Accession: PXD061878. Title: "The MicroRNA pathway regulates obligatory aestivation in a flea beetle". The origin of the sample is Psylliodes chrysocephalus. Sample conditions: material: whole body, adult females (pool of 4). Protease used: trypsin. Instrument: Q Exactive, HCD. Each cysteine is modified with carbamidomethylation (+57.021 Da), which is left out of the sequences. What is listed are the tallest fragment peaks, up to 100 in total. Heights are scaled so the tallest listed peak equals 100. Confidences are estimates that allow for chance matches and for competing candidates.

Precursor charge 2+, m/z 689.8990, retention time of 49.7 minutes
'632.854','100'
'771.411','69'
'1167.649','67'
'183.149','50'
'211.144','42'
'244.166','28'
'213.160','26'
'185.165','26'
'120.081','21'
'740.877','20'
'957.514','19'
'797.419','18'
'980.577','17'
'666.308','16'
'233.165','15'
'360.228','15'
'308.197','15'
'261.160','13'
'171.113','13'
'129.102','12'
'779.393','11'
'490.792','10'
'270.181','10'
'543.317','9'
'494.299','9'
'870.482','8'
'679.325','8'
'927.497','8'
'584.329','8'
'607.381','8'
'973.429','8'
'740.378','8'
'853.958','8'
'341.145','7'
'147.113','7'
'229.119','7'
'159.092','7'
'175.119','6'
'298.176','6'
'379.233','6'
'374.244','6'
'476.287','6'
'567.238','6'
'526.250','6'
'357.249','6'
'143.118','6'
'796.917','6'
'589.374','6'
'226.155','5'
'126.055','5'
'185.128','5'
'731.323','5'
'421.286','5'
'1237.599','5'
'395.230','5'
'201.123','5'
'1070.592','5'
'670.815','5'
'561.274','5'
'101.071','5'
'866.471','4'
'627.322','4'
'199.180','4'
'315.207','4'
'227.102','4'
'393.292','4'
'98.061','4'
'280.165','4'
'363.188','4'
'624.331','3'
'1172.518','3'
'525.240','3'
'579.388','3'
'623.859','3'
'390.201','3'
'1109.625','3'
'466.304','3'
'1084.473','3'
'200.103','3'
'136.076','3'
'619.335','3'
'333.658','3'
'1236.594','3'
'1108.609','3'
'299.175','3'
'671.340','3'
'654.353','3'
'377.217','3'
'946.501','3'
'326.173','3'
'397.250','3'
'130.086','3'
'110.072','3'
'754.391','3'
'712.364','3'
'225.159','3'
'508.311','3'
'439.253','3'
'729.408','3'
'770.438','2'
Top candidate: LPPLSVPLGGTGNR as its M+1 isotope
How sure: 0.90
Other possibilities: nothing close
Formula: C61H104N18O18; Share of listed intensity explained: 47%
Peak annotations: 632.854: y13++; 771.411: y8; 1167.649: y12; 183.149: a2; 211.144: b2; 957.514: y10; 308.197: b3; 171.113: internal LG; 494.299: internal PPLSV; 870.482: y9; 584.329: y12++; 607.381: b6; 175.119: y1; 298.176: internal PLS; 143.118: internal LG-CO; 589.374: b6-H2O; 421.286: b4; 395.230: internal PPLS; 201.123: internal LS; 1070.592: y11; 561.274: y6; 280.165: internal PLS-H2O; 579.388: a6; 754.391: y8-NH3; 508.311: b5